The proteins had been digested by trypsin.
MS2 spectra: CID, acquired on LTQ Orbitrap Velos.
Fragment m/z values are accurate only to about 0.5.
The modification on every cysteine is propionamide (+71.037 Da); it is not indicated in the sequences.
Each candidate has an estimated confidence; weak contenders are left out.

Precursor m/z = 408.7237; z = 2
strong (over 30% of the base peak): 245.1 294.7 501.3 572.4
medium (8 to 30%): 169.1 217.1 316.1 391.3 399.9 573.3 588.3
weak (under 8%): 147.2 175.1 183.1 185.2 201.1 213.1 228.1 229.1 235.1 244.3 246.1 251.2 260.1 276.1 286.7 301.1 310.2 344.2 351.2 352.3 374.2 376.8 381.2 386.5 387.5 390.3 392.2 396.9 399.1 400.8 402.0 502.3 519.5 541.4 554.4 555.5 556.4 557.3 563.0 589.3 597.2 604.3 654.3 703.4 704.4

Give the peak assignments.
y1 at 175.1 | y4 at 501.3 | y5 at 572.4 | y5^2+ at 286.7 | y6 at 703.4 | y6^2+ at 352.3 | b2 at 245.1 | b3 at 316.1 | a2 at 217.1 | prec-H2O^2+ at 399.9 | y4 iso1 at 502.3 | y5 iso1 at 573.3 | y6 iso1 at 704.4

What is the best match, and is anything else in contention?
IMAPTQR, 90%

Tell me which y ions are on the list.
y1, y4, y5 and y6.

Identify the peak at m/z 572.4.
m/z 572.4 is y5: the last 5 residues (APTQR), charge 1+.

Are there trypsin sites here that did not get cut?
None were missed.

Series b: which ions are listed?
b2 and b3.